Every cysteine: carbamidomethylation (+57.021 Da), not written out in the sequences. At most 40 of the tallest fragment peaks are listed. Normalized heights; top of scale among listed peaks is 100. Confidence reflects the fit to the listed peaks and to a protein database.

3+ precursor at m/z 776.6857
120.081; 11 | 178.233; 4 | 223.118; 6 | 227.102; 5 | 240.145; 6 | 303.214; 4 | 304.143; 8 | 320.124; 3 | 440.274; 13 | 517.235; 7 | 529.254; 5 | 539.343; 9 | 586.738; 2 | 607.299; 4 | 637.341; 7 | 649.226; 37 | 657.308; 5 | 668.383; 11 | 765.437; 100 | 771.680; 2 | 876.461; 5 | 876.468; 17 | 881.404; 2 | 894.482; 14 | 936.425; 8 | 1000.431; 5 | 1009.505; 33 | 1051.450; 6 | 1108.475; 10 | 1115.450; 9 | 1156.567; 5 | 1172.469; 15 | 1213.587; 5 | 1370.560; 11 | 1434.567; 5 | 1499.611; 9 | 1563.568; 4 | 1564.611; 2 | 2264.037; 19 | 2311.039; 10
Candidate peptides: {"M(ox)RPQQNGGDDGFDEPEVHRK": 0.99}
Modified residues: oxidation on M1; Observed mass: 2327.035 Da; Residues whose order the peaks leave open: M1-R2, P3-Q4, N6-D9, R19-K20
Assignments: 120.081 imm. F; 227.102 int EP; 240.145 b2-CH4SO; 303.214 y2; 304.143 b2; 320.124 int DGF; 440.274 y3; 529.254 b4; 539.343 y4; 586.738 b11++; 607.299 y10++; 657.308 b5; 668.383 y5; 765.437 y6; 876.468 y7-H2O; 894.482 y7; 936.425 b9-CH4SO; 1000.431 b9; 1009.505 y8; 1051.450 b10-CH4SO; 1108.475 b11-CH4SO; 1115.450 b10; 1156.567 y9; 1172.469 b11; 1213.587 y10; 1434.567 b13; 1499.611 b14-CH4SO

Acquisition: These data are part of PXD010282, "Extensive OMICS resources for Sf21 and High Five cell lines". Organisms in this study: Spodoptera frugiperda and Trichoplusia ni. Digestion of the proteins employed trypsin. Multiply charged fragments may be listed at their singly charged m/z, since the data were charge-deconvoluted.